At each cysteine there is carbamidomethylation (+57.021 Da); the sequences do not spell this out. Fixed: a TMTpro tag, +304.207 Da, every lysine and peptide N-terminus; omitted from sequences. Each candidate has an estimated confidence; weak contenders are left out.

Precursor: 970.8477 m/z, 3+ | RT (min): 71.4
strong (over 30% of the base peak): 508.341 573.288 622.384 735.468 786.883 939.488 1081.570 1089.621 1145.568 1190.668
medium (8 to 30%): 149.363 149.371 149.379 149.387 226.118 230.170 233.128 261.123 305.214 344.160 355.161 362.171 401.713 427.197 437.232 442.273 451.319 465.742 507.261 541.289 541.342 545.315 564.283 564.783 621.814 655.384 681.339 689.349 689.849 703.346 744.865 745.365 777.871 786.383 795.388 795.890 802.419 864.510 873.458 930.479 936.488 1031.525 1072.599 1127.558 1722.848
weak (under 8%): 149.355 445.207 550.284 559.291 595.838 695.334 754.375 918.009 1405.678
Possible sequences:
1. HVNM(ox)AGTNPYTTITPQEINGK (99%)
Monoisotopic mass: 2909.5202 Da | Precursor mass error: +0.4 ppm | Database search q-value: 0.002 | From protein: Alpha-actinin-1 (ACTN1, P12814) | Protein's organism: Homo sapiens | Precursor neutral mass: 2909.521 Da | Peptide ends: one end was not made by the enzyme
Fragment assignments: 451.319: y1; 508.341: y2; 622.384: y3; 735.468: y4; 864.510: y5; 1089.621: y7; 545.315: y7²⁺; 1190.668: y8; 595.838: y8²⁺; 442.273: b1; 541.342: b2; 655.384: b3; 802.419: b4; 401.713: b4²⁺; 873.458: b5; 437.232: b5²⁺; 930.479: b6; 465.742: b6²⁺; 1031.525: b7; 1145.568: b8; 573.288: b8²⁺; 621.814: b9²⁺; 1405.678: b10; 703.346: b10²⁺; 1072.599: y7-NH3; 507.261: b7-H2O²⁺; 1081.570: b8-CH4SO; 1127.558: b8-H2O; 564.283: b8-H2O²⁺; 744.865: b11-H2O²⁺; 795.388: b12-H2O²⁺; 226.118: int PQ; 233.128: int PY-CO; 261.123: int PY; 344.160: int PYT-H2O; 355.161: int PQE; 362.171: int PYT; 305.214: intact tag; 564.783: b8-H2O²⁺ 13C; 795.890: b12-H2O²⁺ 13C

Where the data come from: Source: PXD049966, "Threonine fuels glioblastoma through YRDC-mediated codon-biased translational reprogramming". The sample was prepared from Homo sapiens. Sample details: strain: GSC456; material: glioblastoma stem cells; health: glioblastoma; fraction: 04. Digest: trypsin. Acquisition: HCD on Orbitrap Fusion Lumos.